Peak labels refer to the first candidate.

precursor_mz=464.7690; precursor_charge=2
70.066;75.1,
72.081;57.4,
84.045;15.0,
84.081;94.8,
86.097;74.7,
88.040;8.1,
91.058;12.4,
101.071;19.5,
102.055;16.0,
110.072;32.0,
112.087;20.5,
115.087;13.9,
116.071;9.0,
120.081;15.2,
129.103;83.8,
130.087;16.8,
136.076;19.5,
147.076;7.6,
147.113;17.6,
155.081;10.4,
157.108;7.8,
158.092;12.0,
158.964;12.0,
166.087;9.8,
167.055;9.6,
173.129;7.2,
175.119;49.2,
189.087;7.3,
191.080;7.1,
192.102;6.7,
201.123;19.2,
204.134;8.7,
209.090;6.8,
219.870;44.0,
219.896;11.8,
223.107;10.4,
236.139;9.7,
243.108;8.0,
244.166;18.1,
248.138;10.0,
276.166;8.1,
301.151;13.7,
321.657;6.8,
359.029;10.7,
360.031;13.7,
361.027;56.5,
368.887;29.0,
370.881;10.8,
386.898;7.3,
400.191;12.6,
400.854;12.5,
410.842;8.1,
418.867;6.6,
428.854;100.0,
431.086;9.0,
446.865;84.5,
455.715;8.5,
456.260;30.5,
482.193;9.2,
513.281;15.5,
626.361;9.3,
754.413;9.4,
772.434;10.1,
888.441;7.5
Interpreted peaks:
175.12 → y1 +R
772.43 → y6
400.19 → b3 +RNE
513.28 → b4 +I
626.36 → b5 +L
754.41 → b6 +Q
157.11 → y1-H2O
158.09 → y1-NH3
248.14 → b4-H2O++
456.26 → prec-NH3++
84.05 → immonium E-H2O
86.10 → immonium L/I
101.07 → immonium Q
102.06 → immonium E
112.09 → immonium R-NH3
Matches:
* RNEILQR 0.65
* something else 0.35
Precursor neutral mass: 927.523 Da

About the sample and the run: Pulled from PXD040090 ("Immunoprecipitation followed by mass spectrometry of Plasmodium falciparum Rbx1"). The sample analysed here came from Plasmodium falciparum 3D7. Interaction partners of the Plasmodium falciparum RING-box protein Rbx1 were identified by Myc-Trap immunoprecipitation from parasites episomally expressing myc-tagged PfRbx1. Wild type D10 parasites processed the same way served as the control, with three experiments each. Conditions of this sample: genotype: episomal PfRbx1-myc expression; treatment: Myc-Trap immunoprecipitation; extract: anti-Myc immunoprecipitate eluate. Protein cleavage by trypsin. MS/MS on Q Exactive HF, fragmentation by HCD.